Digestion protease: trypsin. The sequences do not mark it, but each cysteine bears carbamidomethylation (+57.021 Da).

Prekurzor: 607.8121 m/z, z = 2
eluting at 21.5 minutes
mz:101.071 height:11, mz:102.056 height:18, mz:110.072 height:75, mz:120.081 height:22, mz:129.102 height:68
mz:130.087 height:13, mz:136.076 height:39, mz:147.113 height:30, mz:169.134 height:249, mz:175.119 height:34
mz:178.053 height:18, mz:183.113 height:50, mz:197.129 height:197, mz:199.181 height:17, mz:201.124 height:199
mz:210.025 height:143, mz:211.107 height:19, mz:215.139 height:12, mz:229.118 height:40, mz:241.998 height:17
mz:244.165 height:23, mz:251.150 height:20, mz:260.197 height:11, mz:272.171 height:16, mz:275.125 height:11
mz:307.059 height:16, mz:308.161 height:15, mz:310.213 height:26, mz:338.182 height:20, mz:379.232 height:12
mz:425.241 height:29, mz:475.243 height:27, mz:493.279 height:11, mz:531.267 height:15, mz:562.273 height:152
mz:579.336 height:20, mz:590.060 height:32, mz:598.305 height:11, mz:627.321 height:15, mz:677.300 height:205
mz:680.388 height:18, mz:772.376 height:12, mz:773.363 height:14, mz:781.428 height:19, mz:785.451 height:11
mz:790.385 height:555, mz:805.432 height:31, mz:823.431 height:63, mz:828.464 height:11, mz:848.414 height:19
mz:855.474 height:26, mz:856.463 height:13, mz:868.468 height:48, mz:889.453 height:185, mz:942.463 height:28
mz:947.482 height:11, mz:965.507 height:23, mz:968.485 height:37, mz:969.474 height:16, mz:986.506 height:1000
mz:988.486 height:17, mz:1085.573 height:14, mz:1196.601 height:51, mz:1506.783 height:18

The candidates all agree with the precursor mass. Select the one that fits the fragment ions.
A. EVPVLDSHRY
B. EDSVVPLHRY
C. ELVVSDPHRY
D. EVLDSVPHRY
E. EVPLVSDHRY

Candidate A. Counting the matched b and y ions gives 10 for A, 3 for B, 3 for C, 5 for D and 7 for E.

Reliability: 0.99
Peak labels: 102.06 = a1, 110.07 = imm H, 136.08 = imm Y, 169.13 = internal VP-CO, 197.13 = internal VP, 201.12 = a2, 211.11 = b2-H2O, 229.12 = b2, 308.16 = b3-H2O, 310.21 = internal PVL, 338.18 = y2, 425.24 = b4, 475.24 = y3, 562.27 = y4, 677.30 = y5, 772.38 = y6-H2O, 773.36 = y6-NH3, 790.39 = y6, 889.45 = y7, 969.47 = y8-NH3, 986.51 = y8, 1085.57 = y9